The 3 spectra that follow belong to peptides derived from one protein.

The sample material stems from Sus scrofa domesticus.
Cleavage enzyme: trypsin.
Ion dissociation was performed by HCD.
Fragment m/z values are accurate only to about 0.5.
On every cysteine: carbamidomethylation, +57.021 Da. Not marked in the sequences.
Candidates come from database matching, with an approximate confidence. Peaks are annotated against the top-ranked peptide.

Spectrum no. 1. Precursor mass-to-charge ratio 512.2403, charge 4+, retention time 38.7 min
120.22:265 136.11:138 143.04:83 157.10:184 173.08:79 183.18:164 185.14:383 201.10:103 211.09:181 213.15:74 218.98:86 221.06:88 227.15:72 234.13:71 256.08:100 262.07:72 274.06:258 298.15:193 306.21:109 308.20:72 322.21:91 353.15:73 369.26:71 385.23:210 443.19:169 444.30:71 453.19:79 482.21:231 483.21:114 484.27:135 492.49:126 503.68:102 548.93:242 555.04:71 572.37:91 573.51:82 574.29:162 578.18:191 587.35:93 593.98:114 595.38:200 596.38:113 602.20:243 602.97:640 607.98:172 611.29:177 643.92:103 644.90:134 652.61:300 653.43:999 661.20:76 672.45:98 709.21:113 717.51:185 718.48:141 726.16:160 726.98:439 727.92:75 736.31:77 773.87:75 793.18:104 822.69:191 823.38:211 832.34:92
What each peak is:
y2 +RM	306.21
y3 +H	443.19
y4 +E	572.37
y5 +H	709.21
y6 +N	823.38
y9^2+ +GYC	602.20
y10^2+ +T	652.61
b2 +IA	185.14
b3 +A	256.08
b4 +E	385.23
b5 +P	482.21
b6 +L	595.38
y12-H2O^2+	773.87
a2	157.10
Imm-F	120.22
Imm-Y	136.11
Suggested sequence: IAAEPLFTGYCNHEHRM
Confidence: 0.99

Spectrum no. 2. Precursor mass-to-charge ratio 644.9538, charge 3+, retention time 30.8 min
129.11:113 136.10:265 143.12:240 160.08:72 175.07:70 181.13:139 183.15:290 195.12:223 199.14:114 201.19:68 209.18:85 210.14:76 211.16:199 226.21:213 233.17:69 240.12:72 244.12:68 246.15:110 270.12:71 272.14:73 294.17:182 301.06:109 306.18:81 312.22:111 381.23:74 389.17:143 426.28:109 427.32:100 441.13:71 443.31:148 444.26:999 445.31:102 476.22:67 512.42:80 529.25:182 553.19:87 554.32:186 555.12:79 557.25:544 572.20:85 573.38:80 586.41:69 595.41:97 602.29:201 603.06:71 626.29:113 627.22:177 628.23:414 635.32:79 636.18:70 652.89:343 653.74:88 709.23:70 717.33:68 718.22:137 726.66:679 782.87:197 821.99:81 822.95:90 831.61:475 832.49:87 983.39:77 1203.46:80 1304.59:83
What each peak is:
y2 +RM	306.18
y3 +H	443.31
y4 +E	572.20
y5 +H	709.23
y7 +CN	983.39
y9 +GY	1203.46
y9^2+	602.29
y10 +T	1304.59
y10^2+	652.89
y11^2+ +F	726.66
y12^2+ +L	782.87
y13^2+ +P	831.61
b2 +AA	143.12
b3 +E	272.14
b15^3+	595.41
y3-NH3	426.28
y4-H2O	554.32
y11-H2O^2+	717.33
a3	244.12
Imm-Y	136.10
Suggested sequence: AAEPLFTGYCNHEHRM
Confidence: 0.99

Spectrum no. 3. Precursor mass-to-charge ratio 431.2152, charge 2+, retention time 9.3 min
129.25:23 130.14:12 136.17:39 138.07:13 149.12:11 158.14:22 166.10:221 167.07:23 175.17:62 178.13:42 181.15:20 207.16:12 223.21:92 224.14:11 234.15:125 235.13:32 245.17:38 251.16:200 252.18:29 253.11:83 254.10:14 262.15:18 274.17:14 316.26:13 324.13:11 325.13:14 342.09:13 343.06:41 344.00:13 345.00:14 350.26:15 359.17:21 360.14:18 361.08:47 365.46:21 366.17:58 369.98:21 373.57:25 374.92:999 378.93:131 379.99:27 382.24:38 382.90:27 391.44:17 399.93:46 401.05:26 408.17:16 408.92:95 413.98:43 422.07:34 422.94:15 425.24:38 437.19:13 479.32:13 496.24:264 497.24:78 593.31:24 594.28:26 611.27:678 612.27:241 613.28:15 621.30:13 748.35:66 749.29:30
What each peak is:
y1 +R	175.17
y3 +YS	425.24
y4 +A	496.24
y5 +D	611.27
y6 +H	748.35
y6^2+	374.92
b2 +IH	251.16
b3 +D	366.17
y1-NH3	158.14
y2-NH3	245.17
y5-H2O	593.31
y5-NH3	594.28
b2-NH3	234.15
a2	223.21
Imm-Y	136.17
y4 13C	497.24
y5 13C	612.27
y6 13C	749.29
Suggested sequence: IHDAYSR
Confidence: 0.99

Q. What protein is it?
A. Beta-hexosaminidase subunit beta (HEXB, Q29548).

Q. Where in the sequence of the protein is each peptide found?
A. IHDAYSR (496-502), IAAEPLFTGYCNHEHRM (515-531), AAEPLFTGYCNHEHRM (516-531).

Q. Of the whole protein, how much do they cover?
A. That is 24 of 531 residues, so 5%.